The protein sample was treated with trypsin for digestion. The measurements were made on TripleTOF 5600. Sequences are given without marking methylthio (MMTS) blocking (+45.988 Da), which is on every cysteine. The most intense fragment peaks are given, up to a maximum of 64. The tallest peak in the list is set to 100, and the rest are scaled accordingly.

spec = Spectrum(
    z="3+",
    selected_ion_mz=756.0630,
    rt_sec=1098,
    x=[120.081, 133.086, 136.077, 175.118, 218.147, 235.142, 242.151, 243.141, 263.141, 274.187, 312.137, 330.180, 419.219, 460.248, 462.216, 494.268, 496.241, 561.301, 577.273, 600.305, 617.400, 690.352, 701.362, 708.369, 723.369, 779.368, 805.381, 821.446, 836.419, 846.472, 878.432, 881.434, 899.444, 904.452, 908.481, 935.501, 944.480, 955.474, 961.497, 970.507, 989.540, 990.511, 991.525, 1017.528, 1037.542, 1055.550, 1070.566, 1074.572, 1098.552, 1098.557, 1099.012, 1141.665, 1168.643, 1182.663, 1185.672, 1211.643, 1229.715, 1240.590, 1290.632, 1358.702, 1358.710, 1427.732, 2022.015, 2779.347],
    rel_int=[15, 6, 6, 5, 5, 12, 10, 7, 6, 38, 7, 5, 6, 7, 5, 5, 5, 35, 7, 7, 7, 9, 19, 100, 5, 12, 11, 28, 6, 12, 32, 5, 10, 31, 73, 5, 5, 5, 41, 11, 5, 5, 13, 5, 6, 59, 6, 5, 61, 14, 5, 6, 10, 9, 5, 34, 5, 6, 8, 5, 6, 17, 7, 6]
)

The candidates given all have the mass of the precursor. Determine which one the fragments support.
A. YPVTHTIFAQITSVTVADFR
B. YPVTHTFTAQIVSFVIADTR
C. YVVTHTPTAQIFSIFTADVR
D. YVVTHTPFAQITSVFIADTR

YVVTHTPTAQIFSIFTADVR, option C.

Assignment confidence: highly likely, 90%
Peak labels: immonium F (120.081), immonium Y (136.077), y1 (175.118), a2 (235.142), int QI (242.151), b2 (263.141), y2 (274.187), y4 (460.248), y5 (561.301), b5 (600.305), y6-H2O (690.352), b6 (701.362), y6 (708.369), b13++ (723.369), y7 (821.446), b8-H2O (881.434), b8 (899.444), y8 (908.481), y17-NH3++ (944.480), b9 (970.507), y9-H2O (1037.542), y9 (1055.550), a10 (1070.566), b10 (1098.557), y10 (1168.643), b11 (1211.643), b12 (1358.710), b13-H2O (1427.732)